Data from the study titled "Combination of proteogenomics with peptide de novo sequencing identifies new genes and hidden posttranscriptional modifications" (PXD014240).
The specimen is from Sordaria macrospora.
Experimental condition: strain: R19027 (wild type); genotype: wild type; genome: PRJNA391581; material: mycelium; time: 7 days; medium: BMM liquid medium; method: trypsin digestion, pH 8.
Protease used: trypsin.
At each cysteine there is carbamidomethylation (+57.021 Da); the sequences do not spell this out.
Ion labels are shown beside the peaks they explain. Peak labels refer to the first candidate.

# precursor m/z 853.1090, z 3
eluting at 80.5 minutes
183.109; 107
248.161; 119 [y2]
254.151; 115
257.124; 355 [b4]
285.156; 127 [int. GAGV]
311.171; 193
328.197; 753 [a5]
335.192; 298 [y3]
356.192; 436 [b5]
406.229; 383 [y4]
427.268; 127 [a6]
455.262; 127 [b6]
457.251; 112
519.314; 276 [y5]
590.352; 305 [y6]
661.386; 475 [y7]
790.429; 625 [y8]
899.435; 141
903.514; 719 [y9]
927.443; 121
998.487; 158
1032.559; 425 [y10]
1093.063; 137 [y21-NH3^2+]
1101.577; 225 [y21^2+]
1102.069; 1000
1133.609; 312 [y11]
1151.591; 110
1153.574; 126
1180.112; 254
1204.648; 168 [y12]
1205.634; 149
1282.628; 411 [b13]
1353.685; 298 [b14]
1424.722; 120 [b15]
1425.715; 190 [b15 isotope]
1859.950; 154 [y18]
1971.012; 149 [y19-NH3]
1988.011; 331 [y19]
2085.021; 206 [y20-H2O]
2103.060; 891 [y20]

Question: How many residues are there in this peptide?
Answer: 26 residues long.

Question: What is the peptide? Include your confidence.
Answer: AGAGVVDQALRDEAATELEAAIASTK
Confidence: near certain
Competing matches: none found

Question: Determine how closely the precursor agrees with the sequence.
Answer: The calculated m/z is 853.1083, so the error is +0.8 ppm.

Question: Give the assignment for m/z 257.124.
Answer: The peak at m/z 257.124 is assigned to b4, which represents the first 4 residues (AGAG), charge 1+.

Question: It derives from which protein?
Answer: Tetratricopeptide SHNi-TPR domain-containing protein (SMACR_07816, A0A8S8ZRA2), residues 331 to 356.